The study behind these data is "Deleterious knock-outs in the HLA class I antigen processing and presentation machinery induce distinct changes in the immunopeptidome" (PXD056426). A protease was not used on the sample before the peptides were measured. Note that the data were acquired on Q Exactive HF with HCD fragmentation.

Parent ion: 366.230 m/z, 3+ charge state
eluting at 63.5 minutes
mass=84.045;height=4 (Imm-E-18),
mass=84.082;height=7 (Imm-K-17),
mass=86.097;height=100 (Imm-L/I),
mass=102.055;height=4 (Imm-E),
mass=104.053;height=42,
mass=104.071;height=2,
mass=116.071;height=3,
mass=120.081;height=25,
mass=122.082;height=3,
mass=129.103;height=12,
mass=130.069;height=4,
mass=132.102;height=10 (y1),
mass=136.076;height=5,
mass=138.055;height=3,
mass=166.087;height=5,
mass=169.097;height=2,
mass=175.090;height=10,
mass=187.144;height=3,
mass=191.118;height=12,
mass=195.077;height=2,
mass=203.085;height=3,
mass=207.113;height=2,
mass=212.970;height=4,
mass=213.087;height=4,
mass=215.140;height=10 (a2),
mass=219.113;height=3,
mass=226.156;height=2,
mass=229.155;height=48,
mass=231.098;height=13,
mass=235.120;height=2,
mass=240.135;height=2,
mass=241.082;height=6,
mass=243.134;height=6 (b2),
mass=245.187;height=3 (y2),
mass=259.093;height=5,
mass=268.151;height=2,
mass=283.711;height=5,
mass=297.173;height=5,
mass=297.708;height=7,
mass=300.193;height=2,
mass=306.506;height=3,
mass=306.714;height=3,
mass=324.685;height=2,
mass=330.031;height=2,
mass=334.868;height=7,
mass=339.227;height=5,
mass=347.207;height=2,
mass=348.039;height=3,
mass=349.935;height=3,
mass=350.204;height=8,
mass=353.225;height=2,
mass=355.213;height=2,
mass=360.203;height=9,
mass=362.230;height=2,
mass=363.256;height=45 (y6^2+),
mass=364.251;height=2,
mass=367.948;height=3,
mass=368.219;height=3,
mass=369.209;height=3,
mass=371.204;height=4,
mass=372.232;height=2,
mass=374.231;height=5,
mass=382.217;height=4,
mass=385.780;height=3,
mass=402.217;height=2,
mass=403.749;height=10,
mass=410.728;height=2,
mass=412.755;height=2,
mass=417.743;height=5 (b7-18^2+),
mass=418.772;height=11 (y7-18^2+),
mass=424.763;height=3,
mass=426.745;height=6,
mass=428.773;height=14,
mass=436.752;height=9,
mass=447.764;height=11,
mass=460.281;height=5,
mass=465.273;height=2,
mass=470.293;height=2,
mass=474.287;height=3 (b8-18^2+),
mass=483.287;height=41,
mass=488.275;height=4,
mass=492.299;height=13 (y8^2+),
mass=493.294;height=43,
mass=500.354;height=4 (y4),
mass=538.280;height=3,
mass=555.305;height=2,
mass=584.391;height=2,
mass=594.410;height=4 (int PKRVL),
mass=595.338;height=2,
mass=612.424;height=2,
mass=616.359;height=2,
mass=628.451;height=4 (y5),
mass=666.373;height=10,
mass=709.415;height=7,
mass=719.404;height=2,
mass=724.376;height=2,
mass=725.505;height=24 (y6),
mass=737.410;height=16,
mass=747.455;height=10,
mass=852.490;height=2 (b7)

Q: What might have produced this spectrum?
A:
1) IEEPKRVLL, firm, 99%

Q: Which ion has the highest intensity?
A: The peak at m/z 86.097 is assigned to Imm-L/I, which represents the immonium ion of leucine or isoleucine.

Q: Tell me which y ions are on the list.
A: y1, y2, y4, y5, y6 and y8.

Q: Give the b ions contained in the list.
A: b2 and b7.

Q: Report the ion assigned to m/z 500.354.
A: m/z 500.354 corresponds to y4, i.e. the last 4 residues (RVLL), charge 1+.